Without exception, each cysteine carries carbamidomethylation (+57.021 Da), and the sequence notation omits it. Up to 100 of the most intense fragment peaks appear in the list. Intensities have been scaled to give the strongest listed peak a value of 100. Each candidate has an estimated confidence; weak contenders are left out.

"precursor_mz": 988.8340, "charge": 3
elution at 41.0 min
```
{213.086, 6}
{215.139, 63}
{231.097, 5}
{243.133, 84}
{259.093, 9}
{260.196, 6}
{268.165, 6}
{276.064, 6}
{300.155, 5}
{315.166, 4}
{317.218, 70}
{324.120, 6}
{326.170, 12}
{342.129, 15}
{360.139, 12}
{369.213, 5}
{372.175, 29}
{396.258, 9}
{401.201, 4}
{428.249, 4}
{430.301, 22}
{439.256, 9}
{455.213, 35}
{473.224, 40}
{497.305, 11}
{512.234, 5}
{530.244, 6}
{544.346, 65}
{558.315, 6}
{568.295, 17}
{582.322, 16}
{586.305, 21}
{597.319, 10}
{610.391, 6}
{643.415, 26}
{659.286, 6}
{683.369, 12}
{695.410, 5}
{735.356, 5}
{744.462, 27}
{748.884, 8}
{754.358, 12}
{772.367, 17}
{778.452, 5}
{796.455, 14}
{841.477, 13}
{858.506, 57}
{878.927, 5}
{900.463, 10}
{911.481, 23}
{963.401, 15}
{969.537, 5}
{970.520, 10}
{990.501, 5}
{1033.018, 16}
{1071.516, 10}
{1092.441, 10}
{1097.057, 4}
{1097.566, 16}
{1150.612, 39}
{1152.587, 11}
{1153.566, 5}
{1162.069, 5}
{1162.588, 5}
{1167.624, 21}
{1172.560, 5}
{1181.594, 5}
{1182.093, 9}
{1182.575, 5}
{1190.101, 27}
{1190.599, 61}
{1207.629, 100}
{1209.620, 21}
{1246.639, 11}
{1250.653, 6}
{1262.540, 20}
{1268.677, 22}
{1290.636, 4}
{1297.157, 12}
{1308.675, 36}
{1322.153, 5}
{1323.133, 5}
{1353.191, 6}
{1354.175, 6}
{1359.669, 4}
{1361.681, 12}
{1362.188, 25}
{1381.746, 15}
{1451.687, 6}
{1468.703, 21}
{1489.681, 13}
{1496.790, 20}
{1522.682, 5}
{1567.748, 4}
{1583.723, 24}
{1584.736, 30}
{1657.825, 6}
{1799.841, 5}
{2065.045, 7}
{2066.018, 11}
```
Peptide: IEETLGEKPGITIDCTGYENTVNIGLK
How sure: 0.99
Error: +0.1 ppm | Intensity explained: 79% | Neutral mass: 2963.480 Da
Identified fragments: [(213.086, "int. ET-H2O"), (215.139, "a2"), (231.097, "int. ET"), (243.133, "b2"), (259.093, "int. EE"), (260.196, "y2"), (268.165, "int. PGI"), (276.064, "int. DC"), (300.155, "int. LGE"), (315.166, "int. GEK"), (317.218, "y3"), (342.129, "int. EET-H2O"), (360.139, "int. EET"), (369.213, "int. PGIT"), (372.175, "b3"), (396.258, "int. KPGI"), (401.201, "int. ETLG"), (428.249, "int. LGEK"), (430.301, "y4"), (455.213, "b4-H2O"), (473.224, "b4"), (544.346, "y5"), (558.315, "a5"), (568.295, "b5-H2O"), (586.305, "b5"), (597.319, "int. PGITID"), (643.415, "y6"), (744.462, "y7"), (748.884, "b14^2+"), (754.358, "b7-H2O"), (772.367, "b7"), (841.477, "y8-NH3"), (858.506, "y8"), (900.463, "b8"), (969.537, "y9-H2O"), (970.520, "y9-NH3"), (1033.018, "y19^2+"), (1097.057, "y20^2+"), (1150.612, "y10"), (1152.587, "y21-H2O^2+"), (1167.624, "b11"), (1181.594, "y22-NH3^2+"), (1182.093, "y22-NH3^2+ 13C"), (1190.101, "y22^2+"), (1190.599, "y11-NH3"), (1207.629, "y11"), (1246.639, "y23^2+"), (1250.653, "b12-H2O"), (1268.677, "b12"), (1297.157, "y24^2+"), (1308.675, "y12"), (1353.191, "y25-NH3^2+"), (1361.681, "y25^2+"), (1362.188, "y25^2+ 13C"), (1381.746, "b13"), (1451.687, "y13-NH3"), (1468.703, "y13"), (1496.790, "b14"), (1583.723, "y14"), (1584.736, "y14 13C"), (2065.045, "y19")]

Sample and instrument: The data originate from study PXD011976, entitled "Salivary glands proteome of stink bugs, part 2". organism=Nezara viridula. Sample details: material: salivary glands; sex and stage: mature female; extract: soluble protein extract, trypsin digest. Enzyme: trypsin. Analysis was carried out on Q Exactive Plus.